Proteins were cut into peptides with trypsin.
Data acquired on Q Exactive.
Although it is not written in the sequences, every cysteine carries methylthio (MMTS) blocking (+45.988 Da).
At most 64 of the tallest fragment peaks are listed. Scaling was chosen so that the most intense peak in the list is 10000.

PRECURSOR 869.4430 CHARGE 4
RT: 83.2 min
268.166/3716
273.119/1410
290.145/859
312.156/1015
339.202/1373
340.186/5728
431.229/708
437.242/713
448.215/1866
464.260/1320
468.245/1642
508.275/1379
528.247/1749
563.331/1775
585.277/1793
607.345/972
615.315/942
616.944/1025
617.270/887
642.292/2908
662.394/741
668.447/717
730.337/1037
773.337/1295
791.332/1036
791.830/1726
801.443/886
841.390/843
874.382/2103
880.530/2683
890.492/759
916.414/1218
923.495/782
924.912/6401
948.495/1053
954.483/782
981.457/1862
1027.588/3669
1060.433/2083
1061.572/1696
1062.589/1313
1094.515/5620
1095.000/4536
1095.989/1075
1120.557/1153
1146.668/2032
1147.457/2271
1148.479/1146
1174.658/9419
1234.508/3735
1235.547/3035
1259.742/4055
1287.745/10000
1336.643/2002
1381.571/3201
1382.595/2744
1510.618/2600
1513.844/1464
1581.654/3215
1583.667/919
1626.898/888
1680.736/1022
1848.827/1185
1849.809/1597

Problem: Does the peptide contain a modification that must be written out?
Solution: No, none to report.

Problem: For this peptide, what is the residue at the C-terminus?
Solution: R, that is, arginine.

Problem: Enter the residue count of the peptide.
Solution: A total of 32 residues.

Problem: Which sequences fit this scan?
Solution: LLATIRPDFFIPELPAVAEFSSGETMGHSADR (confidence 99%)

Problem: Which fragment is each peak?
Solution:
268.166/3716 internal PAV
273.119/1410 y2-NH3
290.145/859 y2
312.156/1015 unassigned
339.202/1373 internal PAVA
340.186/5728 internal IPE
431.229/708 unassigned
437.242/713 internal PELP
448.215/1866 y4
464.260/1320 unassigned
468.245/1642 internal PAVAE
508.275/1379 internal PELPA
528.247/1749 unassigned
563.331/1775 unassigned
585.277/1793 y5
607.345/972 internal PELPAV
615.315/942 internal PAVAEF
616.944/1025 y18(3+)
617.270/887 unassigned
642.292/2908 y6
662.394/741 unassigned
668.447/717 b6
730.337/1037 unassigned
773.337/1295 y7
791.332/1036 y15(2+)
791.830/1726 y15(2+) iso1
801.443/886 unassigned
841.390/843 unassigned
874.382/2103 y8
880.530/2683 b8
890.492/759 unassigned
916.414/1218 y18-NH3(2+)
923.495/782 unassigned
924.912/6401 y18(2+)
948.495/1053 unassigned
954.483/782 unassigned
981.457/1862 y19(2+)
1027.588/3669 b9
1060.433/2083 y10
1061.572/1696 unassigned
1062.589/1313 unassigned
1094.515/5620 y21(2+)
1095.000/4536 unassigned
1095.989/1075 unassigned
1120.557/1153 unassigned
1146.668/2032 a10
1147.457/2271 y11
1148.479/1146 unassigned
1174.658/9419 b10
1234.508/3735 y12
1235.547/3035 unassigned
1259.742/4055 a11
1287.745/10000 b11
1336.643/2002 unassigned
1381.571/3201 y13
1382.595/2744 unassigned
1510.618/2600 y14
1513.844/1464 b13
1581.654/3215 y15
1583.667/919 unassigned
1626.898/888 b14
1680.736/1022 y16
1848.827/1185 y18
1849.809/1597 unassigned
Probably mixed in: MSGGATDDDEVVVAAFR (2+), giving y4 464.260, y5 563.331, y6 662.394, y10 1120.557, y12 1336.643